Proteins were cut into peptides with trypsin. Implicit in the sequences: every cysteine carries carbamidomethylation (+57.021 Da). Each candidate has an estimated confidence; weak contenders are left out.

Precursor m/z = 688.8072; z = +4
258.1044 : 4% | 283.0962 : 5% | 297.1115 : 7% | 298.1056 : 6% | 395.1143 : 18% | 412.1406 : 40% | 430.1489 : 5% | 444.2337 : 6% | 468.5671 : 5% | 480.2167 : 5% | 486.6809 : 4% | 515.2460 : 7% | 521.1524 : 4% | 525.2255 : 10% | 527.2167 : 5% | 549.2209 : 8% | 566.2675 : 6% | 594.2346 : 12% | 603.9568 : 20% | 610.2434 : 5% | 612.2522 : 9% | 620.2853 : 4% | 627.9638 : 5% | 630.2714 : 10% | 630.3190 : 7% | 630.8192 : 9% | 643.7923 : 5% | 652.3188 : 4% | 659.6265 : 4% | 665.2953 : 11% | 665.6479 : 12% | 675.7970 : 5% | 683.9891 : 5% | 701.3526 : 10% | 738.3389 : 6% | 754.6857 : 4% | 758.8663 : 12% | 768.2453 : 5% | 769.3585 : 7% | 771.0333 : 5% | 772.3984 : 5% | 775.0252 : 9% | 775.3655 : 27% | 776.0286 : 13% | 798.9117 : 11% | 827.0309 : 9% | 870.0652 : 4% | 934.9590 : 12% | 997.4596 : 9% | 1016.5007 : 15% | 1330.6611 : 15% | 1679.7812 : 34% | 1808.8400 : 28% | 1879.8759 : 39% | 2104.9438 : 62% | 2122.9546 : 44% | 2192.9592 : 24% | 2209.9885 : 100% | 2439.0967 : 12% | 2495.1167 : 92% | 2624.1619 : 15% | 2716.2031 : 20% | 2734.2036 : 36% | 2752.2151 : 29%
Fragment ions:
444.23: y7++
1016.50: y8 +E
566.27: y9++ +D
630.32: y10++ +K
1330.66: y11 +A
701.35: y12++ +A
758.87: y13++ +D
1679.78: y14 +Y
1808.84: y15 +E
1879.88: y16 +A
997.46: y17++ +N
665.30: y17+++
2122.95: y18 +E
2209.99: y19 +S
775.03: y20+++ +L
2495.12: y22 +GD
258.10: b2 +EQ
430.15: b4 +GD
630.27: b6 +LS
2104.94: y18-H2O
2192.96: y19-NH3
297.11: b3-H2O
298.11: b3-NH3
412.14: b4-H2O
525.23: b5-H2O
612.25: b6-H2O
2752.22: prec
630.82: y10++ isotope
Proposed sequence: EQGDLSENAEYDAAKDEQRDIEAR (very high, 99%)
Modifications: none; Monoisotopic mass: 2751.2220 Da; Precursor error: -8.1 ppm; Explained intensity: 66%; Backbone bonds with an ion: 15 of 23; Measured neutral mass: 2751.200 Da